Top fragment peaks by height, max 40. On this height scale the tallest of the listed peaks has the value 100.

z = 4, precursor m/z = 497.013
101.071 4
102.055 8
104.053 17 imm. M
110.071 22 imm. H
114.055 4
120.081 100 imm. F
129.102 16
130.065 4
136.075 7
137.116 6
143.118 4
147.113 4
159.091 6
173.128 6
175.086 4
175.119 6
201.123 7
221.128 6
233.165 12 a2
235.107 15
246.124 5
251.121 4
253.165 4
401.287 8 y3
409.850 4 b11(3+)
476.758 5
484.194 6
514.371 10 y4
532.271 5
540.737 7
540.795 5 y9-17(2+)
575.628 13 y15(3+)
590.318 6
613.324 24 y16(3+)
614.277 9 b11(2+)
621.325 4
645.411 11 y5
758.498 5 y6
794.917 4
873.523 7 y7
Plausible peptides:
1. FLRPGDDSSHDLMLLRL (high)
Modifications: none
Elemental formula: C87H141N25O26S
Explained intensity: 61%
From protein: Prostate-specific antigen (KLK3, P07288)
Location: 110-126
Protein's organism: Homo sapiens
Observed mass: 1984.023 Da
Order taken from the database: R3-H10, L15-L17

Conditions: Species sampled: Homo sapiens. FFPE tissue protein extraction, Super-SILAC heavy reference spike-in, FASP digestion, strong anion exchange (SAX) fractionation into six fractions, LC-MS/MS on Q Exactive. Conditions of this sample: material: prostate tissue (FFPE radical prostatectomy); extract: whole cell protein extract, SAX fractionated; method: Super-SILAC spike-in reference, Q Exactive. Fragmentation | HCD.